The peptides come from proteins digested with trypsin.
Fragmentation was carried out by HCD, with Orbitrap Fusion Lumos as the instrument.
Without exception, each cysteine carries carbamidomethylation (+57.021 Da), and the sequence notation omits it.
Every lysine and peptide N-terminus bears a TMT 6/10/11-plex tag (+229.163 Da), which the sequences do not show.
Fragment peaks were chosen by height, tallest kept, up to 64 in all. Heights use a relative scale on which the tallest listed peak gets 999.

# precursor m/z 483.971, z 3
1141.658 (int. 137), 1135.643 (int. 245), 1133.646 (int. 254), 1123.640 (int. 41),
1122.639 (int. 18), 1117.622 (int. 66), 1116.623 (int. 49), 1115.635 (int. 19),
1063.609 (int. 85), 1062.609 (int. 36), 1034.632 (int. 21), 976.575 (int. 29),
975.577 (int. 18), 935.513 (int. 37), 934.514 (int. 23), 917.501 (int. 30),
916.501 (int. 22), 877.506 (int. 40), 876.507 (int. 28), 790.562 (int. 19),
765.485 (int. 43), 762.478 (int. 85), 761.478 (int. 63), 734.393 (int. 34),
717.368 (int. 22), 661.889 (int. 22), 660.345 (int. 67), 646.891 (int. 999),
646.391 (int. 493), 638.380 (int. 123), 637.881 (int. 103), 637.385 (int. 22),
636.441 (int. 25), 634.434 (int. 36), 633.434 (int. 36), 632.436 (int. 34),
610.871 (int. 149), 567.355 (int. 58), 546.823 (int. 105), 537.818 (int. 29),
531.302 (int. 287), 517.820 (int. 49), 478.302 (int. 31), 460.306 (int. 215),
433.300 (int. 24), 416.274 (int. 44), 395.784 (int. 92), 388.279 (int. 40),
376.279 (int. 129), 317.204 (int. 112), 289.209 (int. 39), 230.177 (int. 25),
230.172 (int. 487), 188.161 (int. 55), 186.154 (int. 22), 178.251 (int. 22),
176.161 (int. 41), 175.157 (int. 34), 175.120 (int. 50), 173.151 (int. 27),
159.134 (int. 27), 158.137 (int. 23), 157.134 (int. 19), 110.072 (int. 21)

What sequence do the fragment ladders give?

The precursor's neutral mass is 1448.891 Da, given m/z 483.971 and charge 3+.

Starting from water plus a proton (19.018), the y series reads from the C-terminus:
y1 376.279: +357.261 = K(+229.16)
y3 790.562: +414.283 = a gap (could be G + K(+229.16), in either order)
y5 1034.632: +244.070 = a gap (could be D + E, or M(+15.99) + P, in either order)
Intact peptide (MH+) less the final y ion: 415.27 = a gap (could be S + V, after taking off the terminal +229.16, in either order)

b-ion ladder, read starting at the N-terminus, from a single proton (1.007):
b1 317.204: +316.197 = S with the terminal +229.16
b2 416.274: +99.070 = V
b3 531.302: +115.028 = D
b4 660.345: +129.043 = E
b5 717.368: +57.023 = G
Step from the last b ion to MH+ less water: 714.52 = maybe K(+229.16) + K(+229.16)

Across the two ladders, b 717.368 to the complement of y 376.279: 357.26 = K(+229.16)

Record: peptide SVDEGKK, matched; mass 1448.881 Da, calculated.

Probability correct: 99%
Fragment ions: [(230.172, "cleaved tag"), (531.302, "b3"), (460.306, "y4^2"), (376.279, "y1"), (317.204, "b1"), (395.784, "y3^2"), (660.345, "b4"), (567.355, "y6^2"), (517.820, "y5^2"), (416.274, "b2"), (388.279, "a2"), (289.209, "a1"), (537.818, "b6^2"), (717.368, "b5"), (1034.632, "y5"), (790.562, "y3")]